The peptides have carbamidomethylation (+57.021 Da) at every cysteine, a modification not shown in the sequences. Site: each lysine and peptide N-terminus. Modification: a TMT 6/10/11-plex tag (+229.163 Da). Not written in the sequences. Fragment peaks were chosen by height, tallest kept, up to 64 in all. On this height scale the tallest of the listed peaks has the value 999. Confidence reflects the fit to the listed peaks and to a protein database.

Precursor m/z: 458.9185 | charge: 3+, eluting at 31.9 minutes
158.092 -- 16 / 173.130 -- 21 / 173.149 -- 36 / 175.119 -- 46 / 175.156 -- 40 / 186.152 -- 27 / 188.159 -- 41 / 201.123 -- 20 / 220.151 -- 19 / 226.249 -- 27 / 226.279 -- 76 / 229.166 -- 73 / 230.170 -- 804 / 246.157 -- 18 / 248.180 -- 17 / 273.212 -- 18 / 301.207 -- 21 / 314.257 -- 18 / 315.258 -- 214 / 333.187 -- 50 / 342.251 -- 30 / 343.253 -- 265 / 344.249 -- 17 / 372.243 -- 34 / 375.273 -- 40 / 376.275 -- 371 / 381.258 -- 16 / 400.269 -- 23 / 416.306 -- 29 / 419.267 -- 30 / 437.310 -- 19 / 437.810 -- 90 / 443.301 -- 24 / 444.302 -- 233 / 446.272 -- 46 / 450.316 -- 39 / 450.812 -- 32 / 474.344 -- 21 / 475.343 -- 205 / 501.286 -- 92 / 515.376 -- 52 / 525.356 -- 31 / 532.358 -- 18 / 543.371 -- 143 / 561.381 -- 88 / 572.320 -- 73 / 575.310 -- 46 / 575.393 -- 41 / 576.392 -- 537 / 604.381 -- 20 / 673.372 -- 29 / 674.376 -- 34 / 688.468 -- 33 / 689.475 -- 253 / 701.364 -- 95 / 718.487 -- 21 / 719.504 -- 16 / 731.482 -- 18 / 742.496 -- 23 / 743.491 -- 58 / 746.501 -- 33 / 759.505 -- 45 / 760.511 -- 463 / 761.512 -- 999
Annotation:
175.119: y1
246.157: y2
333.187: y3
446.272: y4
575.310: y5
674.376: y6
301.207: b1
372.243: b2
501.286: b3
572.320: b4
701.364: b5
158.092: y1-NH3
273.212: a1
344.249: a2
673.372: a5
230.170: intact tag
Candidate peptides: {"AAEAEVELSAR": "high"}
Formula: C55[13C]4H100N15[15N]O21
Calculated mass: 1373.7353 Da
Precursor mass error: -1.2 ppm
Intensity explained: 22%
Protein match: Aldehyde dehydrogenase family 16 member A1 (ALDH16A1, Q8IZ83)
Residues: 619-629
Taxon: Homo sapiens
Measured neutral mass: 1373.734 Da

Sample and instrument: This one is from Homo sapiens. Recorded for this sample: strain: SaOS-2; material: osteosarcoma cells; tmt mix: MST4 overexpression and empty vector control, three replicates each. enzyme=trypsin. The instrument in this experiment was Orbitrap Fusion; ions were fragmented by HCD.